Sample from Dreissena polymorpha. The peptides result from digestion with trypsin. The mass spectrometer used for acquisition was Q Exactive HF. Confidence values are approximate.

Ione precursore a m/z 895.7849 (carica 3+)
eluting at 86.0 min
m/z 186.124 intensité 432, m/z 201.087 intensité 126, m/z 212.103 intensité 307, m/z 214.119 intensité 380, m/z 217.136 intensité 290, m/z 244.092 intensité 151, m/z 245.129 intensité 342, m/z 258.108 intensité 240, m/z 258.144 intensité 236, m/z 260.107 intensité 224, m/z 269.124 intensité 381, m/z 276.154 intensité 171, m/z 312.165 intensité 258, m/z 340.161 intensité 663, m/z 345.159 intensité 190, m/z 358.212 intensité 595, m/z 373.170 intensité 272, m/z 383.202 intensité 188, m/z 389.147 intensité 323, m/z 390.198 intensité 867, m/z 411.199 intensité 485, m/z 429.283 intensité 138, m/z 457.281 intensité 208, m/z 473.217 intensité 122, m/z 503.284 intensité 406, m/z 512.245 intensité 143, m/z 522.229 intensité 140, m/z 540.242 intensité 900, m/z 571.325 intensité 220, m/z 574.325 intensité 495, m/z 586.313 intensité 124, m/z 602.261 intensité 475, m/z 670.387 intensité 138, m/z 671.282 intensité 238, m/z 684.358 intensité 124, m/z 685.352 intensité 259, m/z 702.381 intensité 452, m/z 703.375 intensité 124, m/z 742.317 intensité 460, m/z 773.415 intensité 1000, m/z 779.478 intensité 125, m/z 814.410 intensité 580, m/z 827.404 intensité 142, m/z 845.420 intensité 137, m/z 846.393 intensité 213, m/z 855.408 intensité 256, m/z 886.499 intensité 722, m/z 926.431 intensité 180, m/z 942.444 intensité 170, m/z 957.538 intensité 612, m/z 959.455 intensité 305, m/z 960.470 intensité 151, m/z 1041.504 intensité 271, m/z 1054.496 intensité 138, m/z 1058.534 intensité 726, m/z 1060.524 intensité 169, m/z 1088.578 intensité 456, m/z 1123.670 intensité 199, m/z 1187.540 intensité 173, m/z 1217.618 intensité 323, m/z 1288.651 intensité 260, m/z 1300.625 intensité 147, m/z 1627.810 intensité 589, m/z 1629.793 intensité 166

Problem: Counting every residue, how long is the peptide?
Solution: 26 residues.

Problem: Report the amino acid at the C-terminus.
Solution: Lysine [K].

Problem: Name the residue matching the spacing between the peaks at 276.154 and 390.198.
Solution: Between the peaks lies a gap of 114.044, matching asparagine (N), for which the residue mass is 114.043.

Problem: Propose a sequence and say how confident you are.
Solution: NVMQEPFLVPGGGAAEMALAQALNEK 99%

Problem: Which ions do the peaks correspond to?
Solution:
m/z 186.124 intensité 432 a2, m/z 201.087 intensité 126 int(AE), m/z 212.103 intensité 307 int(PGG), m/z 214.119 intensité 380 b2, m/z 217.136 intensité 290 int(PF-CO), m/z 244.092 intensité 151 int(NE), m/z 245.129 intensité 342 int(PF), m/z 258.108 intensité 240 int(QE), m/z 258.144 intensité 236 y2-H2O, m/z 260.107 intensité 224 int(MQ), m/z 269.124 intensité 381 int(PGGG), m/z 276.154 intensité 171 y2, m/z 312.165 intensité 258 n/a, m/z 340.161 intensité 663 int(PGGGA), m/z 345.159 intensité 190 b3, m/z 358.212 intensité 595 int(PFL), m/z 373.170 intensité 272 y3-NH3, m/z 383.202 intensité 188 n/a, m/z 389.147 intensité 323 int(MQE), m/z 390.198 intensité 867 y3, m/z 411.199 intensité 485 int(PGGGAA), m/z 429.283 intensité 138 n/a, m/z 457.281 intensité 208 int(PFLV), m/z 473.217 intensité 122 b4, m/z 503.284 intensité 406 y4, m/z 512.245 intensité 143 n/a, m/z 522.229 intensité 140 n/a, m/z 540.242 intensité 900 n/a, m/z 571.325 intensité 220 n/a, m/z 574.325 intensité 495 y5, m/z 586.313 intensité 124 n/a, m/z 602.261 intensité 475 b5, m/z 670.387 intensité 138 n/a, m/z 671.282 intensité 238 n/a, m/z 684.358 intensité 124 n/a, m/z 685.352 intensité 259 y6-NH3, m/z 702.381 intensité 452 y6, m/z 703.375 intensité 124 n/a, m/z 742.317 intensité 460 n/a, m/z 773.415 intensité 1000 y7, m/z 779.478 intensité 125 n/a, m/z 814.410 intensité 580 y17++, m/z 827.404 intensité 142 n/a, m/z 845.420 intensité 137 n/a, m/z 846.393 intensité 213 n/a, m/z 855.408 intensité 256 n/a, m/z 886.499 intensité 722 y8, m/z 926.431 intensité 180 n/a, m/z 942.444 intensité 170 b8-NH3, m/z 957.538 intensité 612 y9, m/z 959.455 intensité 305 n/a, m/z 960.470 intensité 151 n/a, m/z 1041.504 intensité 271 b9-NH3, m/z 1054.496 intensité 138 n/a, m/z 1058.534 intensité 726 b9, m/z 1060.524 intensité 169 n/a, m/z 1088.578 intensité 456 y10, m/z 1123.670 intensité 199 n/a, m/z 1187.540 intensité 173 n/a, m/z 1217.618 intensité 323 y11, m/z 1288.651 intensité 260 y12, m/z 1300.625 intensité 147 n/a, m/z 1627.810 intensité 589 y17, m/z 1629.793 intensité 166 n/a

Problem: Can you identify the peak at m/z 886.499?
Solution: For m/z 886.499, the assignment is y8: the last 8 residues (LAQALNEK), charge 1+.